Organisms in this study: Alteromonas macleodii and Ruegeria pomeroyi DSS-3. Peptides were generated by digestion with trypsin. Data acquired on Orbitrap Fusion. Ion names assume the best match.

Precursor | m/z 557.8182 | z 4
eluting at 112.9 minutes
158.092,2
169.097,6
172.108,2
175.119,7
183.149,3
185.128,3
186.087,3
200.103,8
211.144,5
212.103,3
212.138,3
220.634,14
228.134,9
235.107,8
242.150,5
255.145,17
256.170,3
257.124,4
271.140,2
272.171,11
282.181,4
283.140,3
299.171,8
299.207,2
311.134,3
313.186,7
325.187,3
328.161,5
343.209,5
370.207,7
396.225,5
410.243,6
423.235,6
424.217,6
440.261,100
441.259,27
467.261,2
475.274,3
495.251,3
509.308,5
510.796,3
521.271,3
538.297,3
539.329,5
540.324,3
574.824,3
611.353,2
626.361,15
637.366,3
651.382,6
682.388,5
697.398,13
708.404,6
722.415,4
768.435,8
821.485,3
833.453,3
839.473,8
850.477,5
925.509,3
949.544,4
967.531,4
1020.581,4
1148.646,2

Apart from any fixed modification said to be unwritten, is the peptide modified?
None to report.

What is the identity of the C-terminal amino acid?
Arginine, i.e. R.

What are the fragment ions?
175.119: y1 +R, 272.171: y2 +P, 343.209: y3 +A, 172.108: y3 2+, 440.261: y4 +P, 220.634: y4 2+, 539.329: y5 +V, 626.361: y6 +S, 697.398: y7 +A, 768.435: y8 +A, 839.473: y9 +A, 967.531: y10 +Q, 370.207: b4, 538.297: b6 +AP, 651.382: b7 +L, 722.415: b8 +A, 850.477: b9 +Q, 949.544: b10 +V, 1148.646: b12 +QA, 158.092: y1-NH3, 255.145: y2-NH3, 423.235: b5-H2O, 424.217: b5-NH3, 521.271: b6-NH3, 833.453: b9-NH3, 169.097: int(AP), 183.149: int(PL-CO), 185.128: int(AL), 186.087: int(NA), 200.103: int(AQ), 211.144: int(PL), 228.134: int(LN), 242.150: int(LQ), 271.140: int(QAA), 282.181: int(APL), 283.140: int(NAP), 299.171: int(ALN), 313.186: int(LAQ), 396.225: int(LNAP), 410.243: int(PLAQ), 509.308: int(PLAQV), 637.366: int(PLAQVQ)

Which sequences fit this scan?
AALNAPLAQVQALQAAASVPAPR
Confidence in the match: 0.98
Alternatives: -

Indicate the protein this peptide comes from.
Uncharacterized protein (SPO1352a, V5V0J8, Ruegeria pomeroyi), residues 35 to 57.

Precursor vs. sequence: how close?
The mass error is 0.0 ppm, as the calculated m/z is 557.8182.